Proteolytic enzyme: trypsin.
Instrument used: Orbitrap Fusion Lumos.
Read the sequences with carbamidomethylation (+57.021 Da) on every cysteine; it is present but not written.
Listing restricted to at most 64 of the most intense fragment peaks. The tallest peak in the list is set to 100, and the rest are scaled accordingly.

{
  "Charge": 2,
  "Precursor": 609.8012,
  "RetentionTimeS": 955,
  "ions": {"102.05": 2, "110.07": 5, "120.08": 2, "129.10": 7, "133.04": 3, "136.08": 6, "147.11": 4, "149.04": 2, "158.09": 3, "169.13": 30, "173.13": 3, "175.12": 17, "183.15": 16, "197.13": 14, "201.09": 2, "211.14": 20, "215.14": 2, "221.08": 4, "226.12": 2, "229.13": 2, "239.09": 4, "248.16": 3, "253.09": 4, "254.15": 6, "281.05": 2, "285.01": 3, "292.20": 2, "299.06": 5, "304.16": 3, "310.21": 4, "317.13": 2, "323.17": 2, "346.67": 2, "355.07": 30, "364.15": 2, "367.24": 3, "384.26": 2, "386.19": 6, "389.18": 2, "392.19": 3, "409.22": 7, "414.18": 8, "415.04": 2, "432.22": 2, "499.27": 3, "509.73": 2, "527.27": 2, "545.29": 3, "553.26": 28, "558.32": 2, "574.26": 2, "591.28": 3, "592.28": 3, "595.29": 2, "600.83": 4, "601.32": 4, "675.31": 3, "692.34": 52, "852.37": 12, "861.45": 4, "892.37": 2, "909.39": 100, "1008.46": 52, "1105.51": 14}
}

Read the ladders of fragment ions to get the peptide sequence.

The 2+ precursor at m/z 609.8012 corresponds to a neutral mass of 1217.588 Da.

y series (read from the C-terminus; start 19.018, water plus a proton):
y1 175.12: +156.10 = R
y2 304.16: +129.04 = E
y3 432.22: +128.06 = Q
y4 595.29: +163.07 = Y
y5 692.34: +97.05 = P
y6 852.37: +160.03 = C(+57.02)
y7 909.39: +57.02 = G
y8 1008.46: +99.07 = V
y9 1105.51: +97.05 = P
What is left from the last y ion to MH+: 113.09 = L/I

Here is the b series, read from the N-terminus and starting from a proton (1.007):
b2 211.14: +210.13 = a gap that fits L/I + P (order open)
b3 310.21: +99.07 = V
b4 367.24: +57.03 = G
b5 527.27: +160.03 = C(+57.02)

LPVGCPYQER, calculated mass 1217.586 Da, is the peptide that was matched. Note that the steps do not separate L from I.

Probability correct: 0.99
Fragment annotation: 102.05 immonium E; 133.04 immonium C(cam); 136.08 immonium Y; 158.09 y1-NH3; 169.13 int PV-CO; 175.12 y1; 183.15 a2; 197.13 int PV; 211.14 b2; 254.15 int PVG; 292.20 b3-H2O; 304.16 y2; 310.21 b3; 317.13 int VGC; 346.67 y5²⁺; 367.24 b4; 389.18 int PYQ; 414.18 int PVGC; 432.22 y3; 499.27 a5; 527.27 b5; 553.26 y9²⁺; 595.29 y4; 675.31 y5-NH3; 692.34 y5; 852.37 y6; 892.37 y7-NH3; 909.39 y7; 1008.46 y8; 1105.51 y9